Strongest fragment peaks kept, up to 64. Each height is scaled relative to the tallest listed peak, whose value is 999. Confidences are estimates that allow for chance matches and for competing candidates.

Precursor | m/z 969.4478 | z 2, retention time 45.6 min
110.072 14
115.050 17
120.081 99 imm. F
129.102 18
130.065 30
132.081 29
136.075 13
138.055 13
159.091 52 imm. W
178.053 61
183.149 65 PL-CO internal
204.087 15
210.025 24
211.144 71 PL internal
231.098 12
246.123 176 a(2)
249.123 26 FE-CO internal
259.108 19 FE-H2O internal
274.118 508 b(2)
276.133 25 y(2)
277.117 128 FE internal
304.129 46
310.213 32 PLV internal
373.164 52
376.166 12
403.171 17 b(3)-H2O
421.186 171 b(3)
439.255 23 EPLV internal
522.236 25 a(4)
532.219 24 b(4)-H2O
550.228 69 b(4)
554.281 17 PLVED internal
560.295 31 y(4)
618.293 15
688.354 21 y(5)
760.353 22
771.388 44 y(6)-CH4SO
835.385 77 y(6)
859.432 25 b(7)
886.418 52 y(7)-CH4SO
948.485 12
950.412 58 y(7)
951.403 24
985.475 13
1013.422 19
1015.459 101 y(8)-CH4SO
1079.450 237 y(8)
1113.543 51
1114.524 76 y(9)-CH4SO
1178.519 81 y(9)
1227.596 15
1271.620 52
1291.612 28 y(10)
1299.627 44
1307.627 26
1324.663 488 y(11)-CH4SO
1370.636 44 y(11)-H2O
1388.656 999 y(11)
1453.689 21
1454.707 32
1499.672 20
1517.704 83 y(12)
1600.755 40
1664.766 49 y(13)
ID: SWFEPLVEDM[Oxidation]QRQWA
Match confidence: 0.99
Modified residues: oxidation on M10
Elemental formula: C88H124N22O26S
Mass error: +1.7 ppm
Intensity explained: 84%
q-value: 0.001
Species: Homo sapiens
Order not shown by the fragments: S1-W2, R12-Q13, W14-A15

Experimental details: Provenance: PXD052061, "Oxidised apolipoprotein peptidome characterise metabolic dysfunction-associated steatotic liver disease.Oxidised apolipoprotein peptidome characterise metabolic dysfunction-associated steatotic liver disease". Material from Homo sapiens was analysed. Recorded for this sample: material: serum. Enzyme field: none; sample not digested. Note that the instrument was Q Exactive.